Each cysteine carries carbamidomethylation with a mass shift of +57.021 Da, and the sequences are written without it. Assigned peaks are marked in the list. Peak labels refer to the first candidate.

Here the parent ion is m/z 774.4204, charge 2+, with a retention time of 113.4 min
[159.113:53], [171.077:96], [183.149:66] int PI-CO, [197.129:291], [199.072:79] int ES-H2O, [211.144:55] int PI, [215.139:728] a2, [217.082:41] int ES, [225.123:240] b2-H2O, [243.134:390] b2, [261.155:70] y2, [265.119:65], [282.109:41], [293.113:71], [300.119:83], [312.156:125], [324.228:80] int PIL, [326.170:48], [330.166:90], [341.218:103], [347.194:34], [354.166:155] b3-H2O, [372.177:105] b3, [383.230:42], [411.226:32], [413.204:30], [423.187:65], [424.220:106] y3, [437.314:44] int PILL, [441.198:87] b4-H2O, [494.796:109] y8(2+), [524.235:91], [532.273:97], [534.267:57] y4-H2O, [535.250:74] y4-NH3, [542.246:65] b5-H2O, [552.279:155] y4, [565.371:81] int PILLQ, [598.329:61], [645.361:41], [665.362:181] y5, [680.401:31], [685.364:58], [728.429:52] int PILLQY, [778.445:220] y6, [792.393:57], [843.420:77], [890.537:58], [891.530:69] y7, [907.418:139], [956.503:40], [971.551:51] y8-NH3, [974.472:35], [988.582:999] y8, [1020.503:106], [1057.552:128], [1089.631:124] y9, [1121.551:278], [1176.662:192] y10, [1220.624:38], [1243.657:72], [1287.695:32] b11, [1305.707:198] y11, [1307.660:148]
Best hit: EIESTPILLQYNK
Chance of being right: 99%
Not ruled out: n/a
Modified residues: none | Elemental formula: C70H114N16O23 | Calculated mass: 1546.8243 Da | Precursor error: +1.3 ppm | Explained intensity: 63% | Bond coverage: 10 of 12 | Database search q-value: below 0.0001 | From protein: Gliding motility protein (mglA1, O67509) | Taxon: Aquifex aeolicus | Measured neutral mass: 1546.826 Da | Order not fixed by the main ion series: E1-I2, N12-K13
Probably mixed in: LESVTLDM(ox)LGQAEK (2+, m/z 775.39): 330.166 b3 | 347.194 y3 | 532.273 y5 | 645.361 y6 | 792.393 y7 | 907.418 y8 | 1020.503 y9 | 1121.551 y10 | 1220.624 y11 | 1307.660 y12

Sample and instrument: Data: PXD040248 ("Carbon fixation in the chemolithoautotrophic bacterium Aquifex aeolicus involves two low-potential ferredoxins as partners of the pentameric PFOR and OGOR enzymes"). The biological source of the sample is Aquifex aeolicus. Experimental condition: strain: VF5; material: cells; medium: SME mineral medium with thiosulfate under H2/CO2; time: late exponential phase; extract: total protein extract (5% SDS), S-Trap digestion. enzyme=trypsin. Instrument = Q Exactive; fragmentation = HCD.